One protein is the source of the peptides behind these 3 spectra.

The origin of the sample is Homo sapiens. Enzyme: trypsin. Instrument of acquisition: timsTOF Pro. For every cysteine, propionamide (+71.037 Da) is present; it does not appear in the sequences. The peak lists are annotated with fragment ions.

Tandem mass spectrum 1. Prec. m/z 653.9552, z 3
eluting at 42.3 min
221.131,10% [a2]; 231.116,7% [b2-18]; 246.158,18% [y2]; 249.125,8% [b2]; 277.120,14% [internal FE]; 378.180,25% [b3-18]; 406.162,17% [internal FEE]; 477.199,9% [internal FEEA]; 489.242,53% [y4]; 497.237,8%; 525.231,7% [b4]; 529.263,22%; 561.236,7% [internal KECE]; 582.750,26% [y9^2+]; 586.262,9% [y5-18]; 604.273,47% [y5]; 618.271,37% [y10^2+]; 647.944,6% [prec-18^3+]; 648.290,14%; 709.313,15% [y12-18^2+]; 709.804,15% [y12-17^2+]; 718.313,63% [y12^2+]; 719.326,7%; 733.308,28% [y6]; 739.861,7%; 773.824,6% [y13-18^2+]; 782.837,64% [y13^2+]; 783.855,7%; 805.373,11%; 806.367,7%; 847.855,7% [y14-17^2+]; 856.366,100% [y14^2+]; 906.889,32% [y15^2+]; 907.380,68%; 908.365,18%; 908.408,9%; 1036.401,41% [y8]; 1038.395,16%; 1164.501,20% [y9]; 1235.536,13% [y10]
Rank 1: FTFEEAAKECEN[Deamidated]QDAR
Match probability: 98%

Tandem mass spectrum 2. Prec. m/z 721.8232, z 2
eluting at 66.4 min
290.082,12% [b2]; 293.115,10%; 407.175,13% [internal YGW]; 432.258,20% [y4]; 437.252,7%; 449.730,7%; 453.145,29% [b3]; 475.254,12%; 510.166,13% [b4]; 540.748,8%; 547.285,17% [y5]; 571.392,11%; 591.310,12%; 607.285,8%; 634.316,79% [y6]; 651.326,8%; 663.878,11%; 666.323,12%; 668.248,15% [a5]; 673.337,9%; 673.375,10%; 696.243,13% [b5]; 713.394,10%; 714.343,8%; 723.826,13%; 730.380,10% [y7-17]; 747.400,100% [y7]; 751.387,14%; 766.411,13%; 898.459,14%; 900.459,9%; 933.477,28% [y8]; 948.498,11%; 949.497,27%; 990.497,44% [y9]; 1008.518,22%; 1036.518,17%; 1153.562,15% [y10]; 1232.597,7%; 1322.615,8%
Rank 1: CDYGWLSDASVR
Match probability: 99%

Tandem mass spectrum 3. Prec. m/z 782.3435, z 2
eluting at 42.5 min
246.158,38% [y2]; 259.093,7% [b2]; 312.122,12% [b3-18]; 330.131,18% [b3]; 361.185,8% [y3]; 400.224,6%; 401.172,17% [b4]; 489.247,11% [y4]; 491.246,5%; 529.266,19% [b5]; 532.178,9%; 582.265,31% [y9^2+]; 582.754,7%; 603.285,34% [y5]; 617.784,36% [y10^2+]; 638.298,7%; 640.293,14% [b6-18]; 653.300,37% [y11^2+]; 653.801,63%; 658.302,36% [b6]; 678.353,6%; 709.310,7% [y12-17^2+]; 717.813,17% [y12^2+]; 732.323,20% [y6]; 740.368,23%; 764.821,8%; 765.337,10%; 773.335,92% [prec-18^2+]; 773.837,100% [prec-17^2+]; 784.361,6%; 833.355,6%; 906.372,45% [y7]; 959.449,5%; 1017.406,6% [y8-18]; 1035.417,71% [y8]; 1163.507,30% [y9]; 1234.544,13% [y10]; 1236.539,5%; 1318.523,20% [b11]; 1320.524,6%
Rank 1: EEAAKECENQDAR
Match probability: 99%

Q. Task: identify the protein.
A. Versican core protein (VCAN, P13611).